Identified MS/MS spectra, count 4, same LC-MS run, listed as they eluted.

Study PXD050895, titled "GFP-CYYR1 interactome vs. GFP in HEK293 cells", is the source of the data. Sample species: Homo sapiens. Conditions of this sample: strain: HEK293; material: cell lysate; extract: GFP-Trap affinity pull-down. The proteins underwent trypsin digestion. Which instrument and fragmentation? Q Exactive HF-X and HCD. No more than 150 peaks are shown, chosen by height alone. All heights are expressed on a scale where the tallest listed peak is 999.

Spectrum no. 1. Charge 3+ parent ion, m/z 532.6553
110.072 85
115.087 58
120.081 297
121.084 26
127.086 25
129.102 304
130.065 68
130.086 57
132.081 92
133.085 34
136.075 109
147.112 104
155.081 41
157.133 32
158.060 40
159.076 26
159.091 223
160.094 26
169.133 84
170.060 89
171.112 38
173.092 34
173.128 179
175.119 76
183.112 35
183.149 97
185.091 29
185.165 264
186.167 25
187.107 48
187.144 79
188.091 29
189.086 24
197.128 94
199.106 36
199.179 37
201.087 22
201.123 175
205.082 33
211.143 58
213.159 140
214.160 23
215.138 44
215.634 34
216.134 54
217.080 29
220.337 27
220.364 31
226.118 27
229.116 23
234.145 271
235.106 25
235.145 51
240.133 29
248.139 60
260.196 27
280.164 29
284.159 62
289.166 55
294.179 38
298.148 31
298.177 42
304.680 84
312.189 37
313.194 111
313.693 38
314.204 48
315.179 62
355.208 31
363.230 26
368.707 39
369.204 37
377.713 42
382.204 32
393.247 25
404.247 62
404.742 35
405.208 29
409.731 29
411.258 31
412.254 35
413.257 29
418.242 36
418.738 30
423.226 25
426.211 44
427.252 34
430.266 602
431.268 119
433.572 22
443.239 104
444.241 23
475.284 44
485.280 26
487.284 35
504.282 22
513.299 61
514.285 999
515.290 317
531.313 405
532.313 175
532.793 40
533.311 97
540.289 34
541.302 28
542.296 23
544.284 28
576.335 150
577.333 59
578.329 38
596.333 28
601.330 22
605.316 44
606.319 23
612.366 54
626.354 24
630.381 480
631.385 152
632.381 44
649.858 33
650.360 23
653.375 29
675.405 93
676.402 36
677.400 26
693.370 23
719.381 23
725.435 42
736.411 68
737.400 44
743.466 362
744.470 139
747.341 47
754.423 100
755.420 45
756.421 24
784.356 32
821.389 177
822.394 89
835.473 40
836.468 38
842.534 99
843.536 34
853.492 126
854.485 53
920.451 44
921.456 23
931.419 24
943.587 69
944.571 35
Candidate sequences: {"WKQPLTVIVTPVSK": "confident"}
Error: -0.4 ppm; Matched intensity: 62%; Bonds covered: 10 of 13; Measured neutral mass: 1594.944 Da
Marked peaks: y(5)-NH3 (514.285) | y(4) (430.266) | y(6) (630.381) | y(7) (743.466) | y(5)-NH3 isotope (515.290) | y(1)-H2O (129.102) | y(2) (234.145) | VI-CO internal (185.165) | immonium W (159.091) | TV-CO internal (173.128) | TV internal (201.123) | y(6) isotope (631.385) | VI internal (213.159) | y(7) isotope (744.470) | b(7) (853.492) | y(4) isotope (431.268) | y(1) (147.112) | b(3) (443.239) | b(6) (754.423) | y(8) (842.534) | PL-CO internal (183.149) | PV internal (197.128) | PV-CO internal (169.133) | LT-CO internal (187.144) | y(9) (943.587) | b(6)-H2O (736.411) | PVS internal (284.159) | b(2) (315.179) | y(5)-H2O (513.299) | PL internal (211.143) | y(1)-NH3 (130.086) | y(6)-H2O (612.366) | y(2)-H2O (216.134) | VS internal (187.107) | LTV internal (314.204) | b(6) isotope (755.420) | LT internal (215.138) | b(6)-NH3 (737.400) | b(3)-NH3 (426.211) | b(6)(2+) (377.713) | VTP internal (298.177) | b(7)-H2O (835.473) | b(6)-H2O(2+) (368.707) | PLT-H2O internal (294.179) | TP-CO internal (171.112) | PLT internal (312.189) | TP internal (199.106) | b(7)-H2O(2+) (418.242) | y(4)-H2O (412.254) | TV-H2O internal (183.112) | y(4)(2+) (215.634) | y(8) isotope (843.536) | b(4) (540.289) | b(7)(2+) (427.252) | PLTV internal (411.258) | b(7)-NH3(2+) (418.738) | b(5) (653.375) | VTP-H2O internal (280.164) | QP internal (226.118) | y(7)-H2O(2+) (363.230) | immonium W isotope (160.094) | VI-CO internal isotope (186.167) | b(6) 2nd isotope (756.421) | b(3) isotope (444.241) | VI internal isotope (214.160)

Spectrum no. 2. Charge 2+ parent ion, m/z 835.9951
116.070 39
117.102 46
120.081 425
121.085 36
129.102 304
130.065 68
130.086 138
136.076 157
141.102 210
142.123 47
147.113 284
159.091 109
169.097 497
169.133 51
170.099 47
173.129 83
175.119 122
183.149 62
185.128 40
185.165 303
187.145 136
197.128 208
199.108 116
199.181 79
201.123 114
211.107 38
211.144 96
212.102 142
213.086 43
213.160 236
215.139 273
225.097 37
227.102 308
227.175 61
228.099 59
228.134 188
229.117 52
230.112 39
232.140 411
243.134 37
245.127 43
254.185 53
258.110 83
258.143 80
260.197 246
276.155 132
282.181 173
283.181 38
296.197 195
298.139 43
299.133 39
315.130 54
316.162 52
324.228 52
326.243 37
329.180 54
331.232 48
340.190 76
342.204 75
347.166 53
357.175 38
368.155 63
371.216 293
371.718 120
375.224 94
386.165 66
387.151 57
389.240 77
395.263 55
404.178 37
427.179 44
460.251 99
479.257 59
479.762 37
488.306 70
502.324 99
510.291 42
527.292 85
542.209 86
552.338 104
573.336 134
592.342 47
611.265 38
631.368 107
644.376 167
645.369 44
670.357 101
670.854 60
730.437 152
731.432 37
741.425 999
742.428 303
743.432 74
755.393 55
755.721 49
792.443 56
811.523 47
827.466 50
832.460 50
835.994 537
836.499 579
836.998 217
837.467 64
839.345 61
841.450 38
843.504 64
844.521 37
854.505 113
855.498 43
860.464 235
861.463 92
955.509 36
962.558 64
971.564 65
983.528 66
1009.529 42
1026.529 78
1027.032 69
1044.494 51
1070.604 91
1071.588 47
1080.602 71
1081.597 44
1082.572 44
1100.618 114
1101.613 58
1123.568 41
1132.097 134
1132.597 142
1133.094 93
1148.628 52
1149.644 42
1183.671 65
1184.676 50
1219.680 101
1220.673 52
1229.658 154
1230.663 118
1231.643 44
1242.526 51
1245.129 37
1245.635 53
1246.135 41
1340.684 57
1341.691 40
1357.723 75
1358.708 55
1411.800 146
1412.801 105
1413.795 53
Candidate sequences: {"RLAADFSVPLIIDIK": "confident"}
Error: -0.6 ppm; Matched intensity: 25%; Bonds covered: 8 of 14; Measured neutral mass: 1669.976 Da
Marked peaks: precursor(2+) isotope (836.499) | precursor(2+) (835.994) | immonium F (120.081) | y(1)-H2O (129.102) | y(1) (147.113) | y(2) (260.197) | b(8) (860.464) | precursor(2+) 2nd isotope (836.998) | b(13) (1411.800) | y(1)-NH3 (130.086) | b(13) isotope (1412.801) | y(3) (375.224) | b(8) isotope (861.463) | b(10) (1070.604) | b(5) (527.292) | y(4) (488.306) | b(11) (1183.671) | b(9)(2+) (479.257) | b(13) 2nd isotope (1413.795) | precursor-NH3(2+) (827.466) | b(11) isotope (1184.676) | a(8) (832.460) | b(11)(2+) (592.342) | y(7) (811.523) | b(9)(2+) isotope (479.762) | immonium F isotope (121.085)
Probable second peptide in the scan: VLLSLEHGLWAPNLHFHSPNPEIPALLDGR [z=4] - y(1) (175.119) | b(2) (213.160) | y(2) (232.140) | b(3) (326.243) | y(3) (347.166) | y(4) (460.251) | y(5) (573.336) | y(6) (644.376) | y(7) (741.425) | y(8) (854.505) | y(10) (1080.602) | b(11) (1219.680)

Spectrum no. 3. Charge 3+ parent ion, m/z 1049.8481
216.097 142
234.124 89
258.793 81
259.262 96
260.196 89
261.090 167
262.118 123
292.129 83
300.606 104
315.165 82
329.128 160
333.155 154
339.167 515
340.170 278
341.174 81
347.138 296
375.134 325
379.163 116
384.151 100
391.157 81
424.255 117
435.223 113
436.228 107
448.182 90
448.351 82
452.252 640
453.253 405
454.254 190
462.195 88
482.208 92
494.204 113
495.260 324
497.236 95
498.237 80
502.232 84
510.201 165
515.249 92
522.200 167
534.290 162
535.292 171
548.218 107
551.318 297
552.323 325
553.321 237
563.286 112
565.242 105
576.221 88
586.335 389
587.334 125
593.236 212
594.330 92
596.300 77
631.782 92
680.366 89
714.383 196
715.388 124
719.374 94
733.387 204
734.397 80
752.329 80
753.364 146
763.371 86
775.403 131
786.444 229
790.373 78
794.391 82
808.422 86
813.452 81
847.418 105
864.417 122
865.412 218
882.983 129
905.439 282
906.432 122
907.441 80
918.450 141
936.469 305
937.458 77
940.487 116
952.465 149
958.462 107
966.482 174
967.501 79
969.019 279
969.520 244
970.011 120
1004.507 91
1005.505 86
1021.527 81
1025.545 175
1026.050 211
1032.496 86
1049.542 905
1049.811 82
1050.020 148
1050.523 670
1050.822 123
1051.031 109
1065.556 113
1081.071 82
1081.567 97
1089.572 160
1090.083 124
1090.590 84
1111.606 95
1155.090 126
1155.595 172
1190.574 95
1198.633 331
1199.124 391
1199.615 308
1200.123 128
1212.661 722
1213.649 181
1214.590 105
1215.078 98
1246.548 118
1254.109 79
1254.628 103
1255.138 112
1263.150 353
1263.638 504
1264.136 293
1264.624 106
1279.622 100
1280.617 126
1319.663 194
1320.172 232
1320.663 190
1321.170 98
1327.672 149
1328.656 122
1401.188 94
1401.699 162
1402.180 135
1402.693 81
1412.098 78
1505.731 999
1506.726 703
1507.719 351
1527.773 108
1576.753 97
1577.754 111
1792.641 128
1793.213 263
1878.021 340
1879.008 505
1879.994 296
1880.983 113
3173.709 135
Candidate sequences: {"MSQYLESMQIGDTIEFRGPSGLLVYQGK": "probable"}
Error: -6.1 ppm; Matched intensity: 19%; Bonds covered: 12 of 27; Measured neutral mass: 3146.522 Da
Marked peaks: y(23)(2+) (1263.150) | y(22)(2+) (1198.633) | y(4) (495.260) | b(3) (347.138) | y(18)(2+) (969.019) | y(18)(2+) isotope (969.520) | y(24)(2+) isotope (1320.172) | y(19)(2+) isotope (1026.050) | y(24)(2+) (1319.663) | y(24)(2+) 2nd isotope (1320.663) | y(19)(2+) (1025.545) | y(21)(2+) isotope (1155.595) | b(4) (510.201) | y(25)(2+) isotope (1401.699) | y(20)(2+) (1089.572) | b(3)-H2O (329.128) | y(16)(2+) (882.983) | y(21)(2+) (1155.090) | y(20)(2+) isotope (1090.083) | y(17)(2+) (940.487) | y(23)-NH3(2+) isotope (1255.138) | y(23)-NH3(2+) (1254.628) | y(24)(2+) 3rd isotope (1321.170) | y(20)-NH3(2+) isotope (1081.567) | y(25)(2+) (1401.188) | y(5) (594.330) | a(4) (482.208) | y(20)(2+) 2nd isotope (1090.590) | y(20)-NH3(2+) (1081.071) | y(3)-NH3 (315.165) | b(6) (752.329) | y(23)-H2O(2+) (1254.109)

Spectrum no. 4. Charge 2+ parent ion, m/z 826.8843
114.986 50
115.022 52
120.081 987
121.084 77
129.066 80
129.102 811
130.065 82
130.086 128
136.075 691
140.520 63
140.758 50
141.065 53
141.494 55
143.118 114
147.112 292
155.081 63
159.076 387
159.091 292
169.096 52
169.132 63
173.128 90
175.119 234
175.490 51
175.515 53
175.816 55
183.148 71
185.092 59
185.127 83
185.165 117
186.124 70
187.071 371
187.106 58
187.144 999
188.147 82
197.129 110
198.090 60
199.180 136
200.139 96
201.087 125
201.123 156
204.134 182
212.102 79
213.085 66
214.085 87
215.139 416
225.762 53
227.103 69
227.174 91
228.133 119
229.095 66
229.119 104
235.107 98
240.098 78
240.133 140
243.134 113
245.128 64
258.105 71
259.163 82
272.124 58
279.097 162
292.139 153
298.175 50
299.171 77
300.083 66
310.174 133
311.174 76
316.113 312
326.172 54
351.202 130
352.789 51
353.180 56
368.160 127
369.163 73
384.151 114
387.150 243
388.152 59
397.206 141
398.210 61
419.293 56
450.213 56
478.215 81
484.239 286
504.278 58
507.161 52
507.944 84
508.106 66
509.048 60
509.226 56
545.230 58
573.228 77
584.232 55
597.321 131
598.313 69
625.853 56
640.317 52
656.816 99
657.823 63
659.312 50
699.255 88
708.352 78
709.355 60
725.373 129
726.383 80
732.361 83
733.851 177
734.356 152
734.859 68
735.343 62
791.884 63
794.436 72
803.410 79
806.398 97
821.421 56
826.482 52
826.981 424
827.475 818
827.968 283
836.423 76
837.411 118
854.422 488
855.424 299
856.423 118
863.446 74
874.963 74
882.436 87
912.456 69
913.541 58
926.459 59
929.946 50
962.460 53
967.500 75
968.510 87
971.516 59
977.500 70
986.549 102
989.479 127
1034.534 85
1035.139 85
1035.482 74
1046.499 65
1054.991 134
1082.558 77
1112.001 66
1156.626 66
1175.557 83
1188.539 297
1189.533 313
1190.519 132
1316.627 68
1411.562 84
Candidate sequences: {"ADPGHWWASFFFGK": "confident"}
Error: -1.9 ppm; Matched intensity: 24%; Bonds covered: 9 of 13; Measured neutral mass: 1651.754 Da
Marked peaks: immonium F (120.081) | y(1)-H2O (129.102) | a(2) (159.076) | b(2) (187.071) | immonium W (159.091) | y(1) (147.112) | y(2) (204.134) | y(12)(2+) (733.851) | PGH internal (292.139) | y(12)(2+) isotope (734.356) | y(3) (351.202) | y(1)-NH3 (130.086) | y(8) (989.479) | y(10)(2+) (656.816) | y(6) (732.361) | y(9) (1175.557) | PGHW internal (478.215) | y(7) (803.410) | immonium F isotope (121.084) | y(2)-H2O (186.124) | y(12)(2+) 2nd isotope (734.859) | y(2)-NH3 (187.106)
Probable second peptide in the scan: DAEAWFNEKSKELTTEIDNNIEQISSYK [z=4] - y(2) (310.174) | b(3) (316.113) | b(4) (387.150) | y(3) (397.206) | y(4) (484.239) | b(5) (573.228) | y(5) (597.321) | y(7) (854.422) | y(8) (967.500)